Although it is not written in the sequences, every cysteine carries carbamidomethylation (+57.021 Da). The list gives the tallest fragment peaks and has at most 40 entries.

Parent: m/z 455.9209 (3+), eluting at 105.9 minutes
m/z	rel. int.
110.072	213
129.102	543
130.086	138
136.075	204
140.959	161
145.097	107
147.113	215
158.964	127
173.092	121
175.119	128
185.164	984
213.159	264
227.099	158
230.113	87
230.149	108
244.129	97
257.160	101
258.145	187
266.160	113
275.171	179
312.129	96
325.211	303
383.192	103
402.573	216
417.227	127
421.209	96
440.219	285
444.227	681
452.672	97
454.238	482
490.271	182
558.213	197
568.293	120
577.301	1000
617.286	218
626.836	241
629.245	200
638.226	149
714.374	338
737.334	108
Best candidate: LVSSHKPVQN(deam)QK [0.85]; or LVSSHKPVQ(deam)NQK [0.10]
These differ only in where the modification sits.
Theoretical neutral mass: 1364.7412 Da; Mass error: -0.3 ppm; Source protein: Aurora kinase A (AURKA, O14965); Residues whose order the peaks leave open: H5-K6, P7-N10
Fragment annotation under the best match: 110.072 (immonium H) | 129.102 (y1-H2O) | 130.086 (y1-NH3) | 147.113 (y1) | 185.164 (a2) | 213.159 (b2) | 257.160 (y2-H2O) | 258.145 (y2-NH3) | 266.160 (int. HK) | 275.171 (y2) | 312.129 (int. SSH) | 490.271 (y8++) | 568.293 (y10-H2O++) | 577.301 (y10++) | 626.836 (y11++) | 714.374 (y6)

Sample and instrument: The origin of the sample is Homo sapiens. Sample details: extract: multidrug inhibitor bead kinase enrichment; method: 2 m monolithic silica-C18 column, Q Exactive. The digesting enzyme was trypsin. Fragmented by HCD.